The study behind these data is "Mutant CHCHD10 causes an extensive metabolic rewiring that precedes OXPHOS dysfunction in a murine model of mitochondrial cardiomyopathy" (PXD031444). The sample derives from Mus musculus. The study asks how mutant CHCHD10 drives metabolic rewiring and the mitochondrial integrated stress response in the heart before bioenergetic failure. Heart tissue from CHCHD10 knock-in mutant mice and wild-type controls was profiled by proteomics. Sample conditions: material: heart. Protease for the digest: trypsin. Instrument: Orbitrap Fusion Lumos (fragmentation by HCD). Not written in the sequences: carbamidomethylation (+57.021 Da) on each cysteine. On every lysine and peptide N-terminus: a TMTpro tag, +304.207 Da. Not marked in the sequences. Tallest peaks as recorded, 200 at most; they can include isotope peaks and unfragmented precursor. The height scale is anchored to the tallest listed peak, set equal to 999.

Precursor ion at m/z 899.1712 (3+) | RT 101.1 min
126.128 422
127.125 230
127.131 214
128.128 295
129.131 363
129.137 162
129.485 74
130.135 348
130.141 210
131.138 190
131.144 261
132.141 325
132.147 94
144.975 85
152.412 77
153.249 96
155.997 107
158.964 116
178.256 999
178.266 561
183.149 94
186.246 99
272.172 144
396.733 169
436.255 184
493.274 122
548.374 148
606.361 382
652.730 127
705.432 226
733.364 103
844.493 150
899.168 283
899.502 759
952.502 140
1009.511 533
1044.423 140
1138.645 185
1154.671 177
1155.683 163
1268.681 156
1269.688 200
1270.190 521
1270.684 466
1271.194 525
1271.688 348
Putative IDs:
#1 MGLVSCGPPPQLPLAQIFGRPR 90%
Mods: only the fixed ones; Molecular formula: C115[13C]7H200N32[15N]2O30S2; Calculated mass: 2694.4787 Da; Intensity explained: 53%; Backbone bonds with an ion: 8 of 21; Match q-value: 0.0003; Source protein: Brevican core protein (Bcan, Q61361); Protein positions: 786-807; Species: Mus musculus; Measured neutral mass: 2694.492 Da
Assigned peaks: reporter ion 126.128 | reporter ion 127.125 | reporter ion 127.131 | reporter ion 128.128 | reporter ion 129.131 | reporter ion 129.137 | reporter ion 130.135 | reporter ion 130.141 | reporter ion 131.138 | reporter ion 131.144 | reporter ion 132.141 | reporter ion 132.147 | y2 272.172 | b1 436.255 | b2 493.274 | b3 606.361 | b4 705.432 | p(3+) 899.168 | p(3+) isotope 899.502 | b6 952.502 | b7 1009.511 | y10 1154.671 | y10 isotope 1155.683